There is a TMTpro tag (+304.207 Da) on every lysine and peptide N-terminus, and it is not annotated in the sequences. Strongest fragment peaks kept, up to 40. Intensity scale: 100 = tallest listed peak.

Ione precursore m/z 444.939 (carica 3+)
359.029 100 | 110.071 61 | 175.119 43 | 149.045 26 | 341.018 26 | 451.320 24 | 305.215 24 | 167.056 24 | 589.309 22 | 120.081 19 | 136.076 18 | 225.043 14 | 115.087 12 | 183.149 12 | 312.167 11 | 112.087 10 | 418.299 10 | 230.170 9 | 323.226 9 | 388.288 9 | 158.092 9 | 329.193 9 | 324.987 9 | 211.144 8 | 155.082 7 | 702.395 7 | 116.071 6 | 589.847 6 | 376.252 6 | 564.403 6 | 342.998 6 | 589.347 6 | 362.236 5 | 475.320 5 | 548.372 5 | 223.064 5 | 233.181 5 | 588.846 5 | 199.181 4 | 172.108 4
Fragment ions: 112.087 -> immonium R-NH3, 136.076 -> immonium Y, 158.092 -> y1-NH3, 175.119 -> y1, 305.215 -> intact tag, 312.167 -> y3-NH3, 329.193 -> y3, 362.236 -> b1, 475.320 -> b2, 589.309 -> y5, 702.395 -> y6
Putative peptide: GIRIPYPGR
ID confidence: high, 99%
PTMs: only the fixed ones; Backbone bonds with an ion: 6 of 8; Protein's organism: Homo sapiens; Neutral mass: 1331.795 Da; Order not fixed by the main ion series: P5-Y6, P7-G8

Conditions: The sample was taken from Homo sapiens. Sample conditions: strain: LNCaP; material: nuclear lysate. The proteins had been digested by trypsin. How were the spectra acquired? On Orbitrap Exploris 480, using HCD.